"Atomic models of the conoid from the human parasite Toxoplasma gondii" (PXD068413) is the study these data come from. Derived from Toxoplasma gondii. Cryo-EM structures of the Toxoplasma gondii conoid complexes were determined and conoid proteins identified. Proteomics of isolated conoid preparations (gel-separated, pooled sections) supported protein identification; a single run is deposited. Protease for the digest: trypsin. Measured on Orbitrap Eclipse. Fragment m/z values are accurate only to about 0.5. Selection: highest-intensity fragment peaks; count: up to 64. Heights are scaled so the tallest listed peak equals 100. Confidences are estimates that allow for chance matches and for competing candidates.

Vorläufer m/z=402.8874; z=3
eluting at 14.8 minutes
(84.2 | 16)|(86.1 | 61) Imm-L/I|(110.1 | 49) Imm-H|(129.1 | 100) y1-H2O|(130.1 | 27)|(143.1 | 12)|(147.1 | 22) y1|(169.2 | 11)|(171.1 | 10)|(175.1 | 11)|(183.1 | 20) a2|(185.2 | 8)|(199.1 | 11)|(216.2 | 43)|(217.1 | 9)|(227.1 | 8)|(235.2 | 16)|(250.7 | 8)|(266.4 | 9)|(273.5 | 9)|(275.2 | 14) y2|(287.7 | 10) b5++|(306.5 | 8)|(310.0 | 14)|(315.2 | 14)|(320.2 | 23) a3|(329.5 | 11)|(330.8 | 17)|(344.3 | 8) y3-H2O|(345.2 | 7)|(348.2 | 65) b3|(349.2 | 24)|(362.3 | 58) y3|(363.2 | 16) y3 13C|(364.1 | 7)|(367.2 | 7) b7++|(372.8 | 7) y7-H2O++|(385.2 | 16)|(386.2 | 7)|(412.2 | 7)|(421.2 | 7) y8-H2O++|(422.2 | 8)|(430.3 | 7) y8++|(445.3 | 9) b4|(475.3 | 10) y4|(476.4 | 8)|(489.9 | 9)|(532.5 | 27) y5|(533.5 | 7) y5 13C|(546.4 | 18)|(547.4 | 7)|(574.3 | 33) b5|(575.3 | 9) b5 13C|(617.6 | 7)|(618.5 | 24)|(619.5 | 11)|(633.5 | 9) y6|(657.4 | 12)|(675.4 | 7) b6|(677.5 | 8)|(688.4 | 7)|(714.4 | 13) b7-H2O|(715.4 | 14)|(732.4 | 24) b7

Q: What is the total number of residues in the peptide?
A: It has 11 residues.

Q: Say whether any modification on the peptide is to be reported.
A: Yes, report cyclisation to pyroglutamate on the N-terminus.

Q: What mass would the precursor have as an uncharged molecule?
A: 1205.640 Da. Working: subtract the proton mass 1.00728 from the m/z, then multiply by 3.

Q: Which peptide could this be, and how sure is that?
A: (pyro)-QVHPETGISKK, 99%

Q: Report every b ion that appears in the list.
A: b3, b4, b5, b6 and b7.

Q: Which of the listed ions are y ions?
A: y1, y2, y3, y4, y5, y6 and y8.